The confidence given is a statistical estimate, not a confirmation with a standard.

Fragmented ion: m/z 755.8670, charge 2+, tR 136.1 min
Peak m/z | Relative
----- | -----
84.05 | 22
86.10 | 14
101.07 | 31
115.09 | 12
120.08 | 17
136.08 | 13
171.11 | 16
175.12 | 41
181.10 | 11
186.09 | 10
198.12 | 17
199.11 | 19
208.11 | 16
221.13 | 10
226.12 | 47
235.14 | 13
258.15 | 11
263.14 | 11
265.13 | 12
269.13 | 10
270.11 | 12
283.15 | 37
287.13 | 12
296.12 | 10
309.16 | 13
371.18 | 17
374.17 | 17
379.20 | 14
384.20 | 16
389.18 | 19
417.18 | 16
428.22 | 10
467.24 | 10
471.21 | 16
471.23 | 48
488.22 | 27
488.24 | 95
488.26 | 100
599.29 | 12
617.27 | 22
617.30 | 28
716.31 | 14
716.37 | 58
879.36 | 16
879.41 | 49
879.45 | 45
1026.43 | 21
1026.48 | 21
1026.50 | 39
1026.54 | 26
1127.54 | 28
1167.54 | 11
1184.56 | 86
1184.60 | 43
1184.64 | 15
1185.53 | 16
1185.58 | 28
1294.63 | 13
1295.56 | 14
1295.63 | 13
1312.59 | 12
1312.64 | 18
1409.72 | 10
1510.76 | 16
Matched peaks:
  175.12 y1
  488.24 y4
  617.30 y5
  716.37 y6
  879.41 y7
  1026.48 y8
  1127.54 y9
  1184.56 y10
  1312.64 y11
  1409.72 y12
  199.11 b2
  384.20 b4
  287.13 y2-NH3
  374.17 y3-NH3
  471.23 y4-NH3
  599.29 y5-H2O
  1167.54 y10-NH3
  1294.63 y11-H2O
  1295.56 y11-NH3
  181.10 b2-H2O
  309.16 b3-H2O
  467.24 b5-H2O
  171.11 a2
  186.09 int. QG
  198.12 int. PQ-CO
  226.12 int. PQ
  235.14 int. YV-CO
  263.14 int. YV
  283.15 int. PQG
  101.07 imm Q
  120.08 imm F
  136.08 imm Y
  1295.63 y11-H2O isotope
Rank 1: TPQGTFYVEPSER (confidence 0.99)
Explained intensity: 56%
Cleavages seen: 10 of 12
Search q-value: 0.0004
Residues whose order the peaks leave open: P10-E12

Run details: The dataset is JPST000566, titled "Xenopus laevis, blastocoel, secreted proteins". The sample is from Xenopus laevis. NanoLC-MS/MS with miniaturized spray columns on Orbitrap Fusion Lumos, TripleTOF 5600 or Q Exactive. The digest was prepared with trypsin.